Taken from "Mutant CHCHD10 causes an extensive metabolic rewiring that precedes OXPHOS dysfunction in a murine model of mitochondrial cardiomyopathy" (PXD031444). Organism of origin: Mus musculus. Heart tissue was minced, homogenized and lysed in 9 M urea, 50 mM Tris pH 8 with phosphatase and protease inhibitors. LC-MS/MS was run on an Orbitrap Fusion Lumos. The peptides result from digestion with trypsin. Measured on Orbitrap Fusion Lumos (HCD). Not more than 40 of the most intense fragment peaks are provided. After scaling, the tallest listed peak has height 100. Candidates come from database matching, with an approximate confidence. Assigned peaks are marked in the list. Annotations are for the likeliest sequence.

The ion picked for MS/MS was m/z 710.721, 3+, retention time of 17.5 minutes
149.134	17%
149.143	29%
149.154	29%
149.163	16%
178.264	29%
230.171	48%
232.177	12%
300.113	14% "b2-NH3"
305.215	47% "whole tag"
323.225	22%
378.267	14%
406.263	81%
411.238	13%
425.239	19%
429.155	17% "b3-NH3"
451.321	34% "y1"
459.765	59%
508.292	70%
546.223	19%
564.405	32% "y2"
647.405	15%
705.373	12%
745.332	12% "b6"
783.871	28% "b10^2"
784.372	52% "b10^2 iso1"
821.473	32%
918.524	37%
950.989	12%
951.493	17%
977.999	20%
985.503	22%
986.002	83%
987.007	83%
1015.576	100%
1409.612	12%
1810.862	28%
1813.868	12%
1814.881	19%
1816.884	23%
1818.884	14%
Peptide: C[Carbamidomethyl]REVAENC[Carbamidomethyl]K[TMTpro]DIK[TMTpro]
Match confidence: more likely than not
Observed mass: 2129.141 Da